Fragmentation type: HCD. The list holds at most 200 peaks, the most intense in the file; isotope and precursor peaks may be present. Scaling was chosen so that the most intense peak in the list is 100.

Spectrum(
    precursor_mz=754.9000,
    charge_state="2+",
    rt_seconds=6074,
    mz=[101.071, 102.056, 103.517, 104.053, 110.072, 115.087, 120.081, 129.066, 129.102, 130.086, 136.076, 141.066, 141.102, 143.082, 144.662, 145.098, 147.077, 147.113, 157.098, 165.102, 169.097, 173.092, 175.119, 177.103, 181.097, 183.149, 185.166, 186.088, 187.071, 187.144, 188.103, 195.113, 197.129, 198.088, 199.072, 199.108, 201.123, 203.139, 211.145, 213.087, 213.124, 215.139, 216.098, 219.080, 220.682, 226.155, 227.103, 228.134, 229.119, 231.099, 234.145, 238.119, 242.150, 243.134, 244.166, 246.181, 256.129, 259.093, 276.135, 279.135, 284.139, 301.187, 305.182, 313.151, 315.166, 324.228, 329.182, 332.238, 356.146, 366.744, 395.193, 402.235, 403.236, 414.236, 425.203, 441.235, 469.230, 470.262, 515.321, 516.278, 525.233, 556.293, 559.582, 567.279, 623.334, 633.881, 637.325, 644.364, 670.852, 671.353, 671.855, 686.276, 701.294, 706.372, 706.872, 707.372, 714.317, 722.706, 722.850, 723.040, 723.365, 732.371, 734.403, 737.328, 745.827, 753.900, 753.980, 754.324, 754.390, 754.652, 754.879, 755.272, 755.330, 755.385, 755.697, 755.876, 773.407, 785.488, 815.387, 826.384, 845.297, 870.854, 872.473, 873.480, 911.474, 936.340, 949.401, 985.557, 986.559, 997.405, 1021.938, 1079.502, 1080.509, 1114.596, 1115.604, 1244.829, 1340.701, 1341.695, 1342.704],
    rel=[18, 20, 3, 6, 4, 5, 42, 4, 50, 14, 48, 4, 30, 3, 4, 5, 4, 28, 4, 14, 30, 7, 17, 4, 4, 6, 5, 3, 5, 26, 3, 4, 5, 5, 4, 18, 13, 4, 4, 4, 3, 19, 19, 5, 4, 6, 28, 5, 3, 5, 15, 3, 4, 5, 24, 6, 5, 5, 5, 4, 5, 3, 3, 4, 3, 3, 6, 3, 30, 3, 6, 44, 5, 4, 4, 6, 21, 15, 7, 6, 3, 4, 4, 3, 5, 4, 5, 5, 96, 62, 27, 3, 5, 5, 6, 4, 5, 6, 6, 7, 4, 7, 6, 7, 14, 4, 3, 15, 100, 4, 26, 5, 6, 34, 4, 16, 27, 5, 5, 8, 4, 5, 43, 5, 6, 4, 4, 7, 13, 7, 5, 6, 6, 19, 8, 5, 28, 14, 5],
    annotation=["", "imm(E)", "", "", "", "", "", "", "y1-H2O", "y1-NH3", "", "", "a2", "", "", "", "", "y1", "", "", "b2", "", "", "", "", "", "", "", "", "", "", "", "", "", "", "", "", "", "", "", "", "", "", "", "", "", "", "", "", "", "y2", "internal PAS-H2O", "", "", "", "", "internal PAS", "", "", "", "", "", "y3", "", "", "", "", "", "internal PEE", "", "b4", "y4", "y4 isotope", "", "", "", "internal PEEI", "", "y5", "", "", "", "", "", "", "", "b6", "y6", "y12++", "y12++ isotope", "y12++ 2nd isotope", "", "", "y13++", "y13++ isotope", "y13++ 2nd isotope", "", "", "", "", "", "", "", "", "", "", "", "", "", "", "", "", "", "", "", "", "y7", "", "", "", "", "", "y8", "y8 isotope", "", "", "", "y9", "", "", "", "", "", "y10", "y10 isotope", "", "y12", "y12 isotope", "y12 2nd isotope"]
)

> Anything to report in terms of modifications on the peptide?
No reportable modification.

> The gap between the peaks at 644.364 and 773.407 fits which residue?
It works out to 129.043, which fits glutamate (E) (residue mass 129.043).

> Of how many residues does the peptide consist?
14 amino acid residues.

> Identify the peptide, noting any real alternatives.
PAPEEIVEELPASK - 99%

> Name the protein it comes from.
Proliferation marker protein Ki-67 (MKI67, P46013), residues 3016 to 3029.

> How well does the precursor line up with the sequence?
m/z (calc) = 754.8958; error = +5.6 ppm.

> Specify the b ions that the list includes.
b2, b4 and b6.